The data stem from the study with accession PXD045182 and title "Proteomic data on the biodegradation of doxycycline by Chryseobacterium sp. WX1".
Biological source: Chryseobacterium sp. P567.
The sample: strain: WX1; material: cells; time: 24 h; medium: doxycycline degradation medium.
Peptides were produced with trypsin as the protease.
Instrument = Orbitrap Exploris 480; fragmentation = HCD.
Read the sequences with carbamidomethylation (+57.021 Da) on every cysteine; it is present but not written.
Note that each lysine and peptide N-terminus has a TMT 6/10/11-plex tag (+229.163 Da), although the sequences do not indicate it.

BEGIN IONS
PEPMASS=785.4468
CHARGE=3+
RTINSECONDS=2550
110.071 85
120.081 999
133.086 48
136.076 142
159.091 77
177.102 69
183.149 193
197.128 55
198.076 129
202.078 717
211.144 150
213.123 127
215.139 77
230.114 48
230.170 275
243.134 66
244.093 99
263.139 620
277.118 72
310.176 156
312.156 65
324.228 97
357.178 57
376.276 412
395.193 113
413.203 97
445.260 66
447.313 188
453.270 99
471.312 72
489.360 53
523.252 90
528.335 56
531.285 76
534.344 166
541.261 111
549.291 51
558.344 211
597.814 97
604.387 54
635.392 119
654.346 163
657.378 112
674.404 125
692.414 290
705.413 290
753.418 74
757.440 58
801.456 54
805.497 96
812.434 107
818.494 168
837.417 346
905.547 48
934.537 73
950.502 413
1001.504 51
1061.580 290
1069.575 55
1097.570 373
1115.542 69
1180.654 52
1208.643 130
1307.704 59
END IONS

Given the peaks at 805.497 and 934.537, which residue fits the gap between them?
Measured gap 129.040 versus residue mass 129.043: a match to glutamate (E).

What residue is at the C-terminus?
K, lysine.

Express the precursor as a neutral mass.
2353.319 Da, where the mass equals 3 times (m/z − 1.00728).

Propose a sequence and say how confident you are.
DYLTDLFPILELGTSAK
ID confidence: confident, 99%

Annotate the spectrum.
F immonium = 120.081 | Y immonium = 136.076 | whole tag = 230.170 | internal PIL = 324.228 | y1 = 376.276 | y2 = 447.313 | internal PILE = 453.270 | y3 = 534.344 | y4 = 635.392 | y5-H2O = 674.404 | y5 = 692.414 | y6 = 805.497 | b5 = 837.417 | y7 = 934.537 | b6 = 950.502 | a7 = 1069.575 | b7 = 1097.570 | b9 = 1307.704

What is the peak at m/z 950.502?
The m/z 950.502 peak is b6, meaning the first 6 residues (DYLTDL), charge 1+.

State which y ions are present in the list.
y1, y2, y3, y4, y5, y6 and y7.

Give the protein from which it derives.
Isocitrate dehydrogenase [NADP] (EG352_06005, A0AAD1DVL9, Chryseobacterium indologenes), residues 547 to 563 (other genes whose proteins hold it: 5).